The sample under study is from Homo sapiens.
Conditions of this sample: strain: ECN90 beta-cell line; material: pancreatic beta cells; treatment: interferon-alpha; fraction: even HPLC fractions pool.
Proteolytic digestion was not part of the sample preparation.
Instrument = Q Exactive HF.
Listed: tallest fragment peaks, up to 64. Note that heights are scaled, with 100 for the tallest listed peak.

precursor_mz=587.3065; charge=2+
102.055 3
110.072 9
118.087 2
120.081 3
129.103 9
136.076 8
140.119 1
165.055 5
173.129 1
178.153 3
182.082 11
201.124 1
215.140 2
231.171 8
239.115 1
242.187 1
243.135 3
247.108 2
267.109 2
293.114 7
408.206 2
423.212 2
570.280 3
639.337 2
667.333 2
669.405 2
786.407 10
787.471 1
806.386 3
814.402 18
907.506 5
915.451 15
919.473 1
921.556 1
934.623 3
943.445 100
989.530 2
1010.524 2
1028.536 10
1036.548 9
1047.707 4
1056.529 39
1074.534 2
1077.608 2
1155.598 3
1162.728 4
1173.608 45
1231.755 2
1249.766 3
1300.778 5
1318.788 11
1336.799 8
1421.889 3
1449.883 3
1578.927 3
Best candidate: HERFPFELV
Probability correct: 0.50
Could also be: HERFPFEIV (0.50)
Assignments, taking the likeliest candidate:
imm(E)	102.055
imm(H)	110.072
y1	118.087
imm(F)	120.081
int. EL-CO	215.140
y2	231.171
a2	239.115
int. EL	243.135
b2	267.109
b3	423.212
b4	570.280
a5	639.337
b5	667.333
a6	786.407
b6	814.402
y7	907.506
a7	915.451
b7	943.445
a8	1028.536
y8	1036.548
b8	1056.529
p	1173.608